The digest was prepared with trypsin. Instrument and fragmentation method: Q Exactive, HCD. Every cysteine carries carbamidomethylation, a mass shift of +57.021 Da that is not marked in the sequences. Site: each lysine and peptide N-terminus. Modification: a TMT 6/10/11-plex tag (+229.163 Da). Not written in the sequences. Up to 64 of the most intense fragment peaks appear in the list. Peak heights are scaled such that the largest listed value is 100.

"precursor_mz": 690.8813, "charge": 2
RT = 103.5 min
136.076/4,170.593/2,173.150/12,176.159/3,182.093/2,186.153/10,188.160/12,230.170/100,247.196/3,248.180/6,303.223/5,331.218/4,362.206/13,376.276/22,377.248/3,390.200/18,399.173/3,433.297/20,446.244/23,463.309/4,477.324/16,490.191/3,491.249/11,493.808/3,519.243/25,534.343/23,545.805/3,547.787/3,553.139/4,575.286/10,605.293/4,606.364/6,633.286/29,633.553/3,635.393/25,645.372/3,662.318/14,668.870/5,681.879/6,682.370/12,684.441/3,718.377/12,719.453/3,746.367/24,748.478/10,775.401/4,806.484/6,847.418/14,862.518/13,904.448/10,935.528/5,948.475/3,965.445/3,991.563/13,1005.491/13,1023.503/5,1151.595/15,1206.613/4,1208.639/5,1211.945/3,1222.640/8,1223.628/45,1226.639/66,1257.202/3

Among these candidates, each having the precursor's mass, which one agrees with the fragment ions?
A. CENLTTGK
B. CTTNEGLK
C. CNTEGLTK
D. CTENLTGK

Candidate A.

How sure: confident
Fragment matches: 230.170 = whole tag, 633.286 = b3, 519.243 = b2, 635.393 = y4, 746.367 = b4, 534.343 = y3, 376.276 = y1, 433.297 = y2, 390.200 = b1, 847.418 = b5, 1005.491 = b7, 862.518 = y6, 991.563 = y7, 362.206 = a1, 682.370 = precursor-NH3²⁺, 718.377 = a4, 491.249 = a2, 748.478 = y5, 681.879 = precursor-H2O²⁺, 605.293 = a3, 948.475 = b6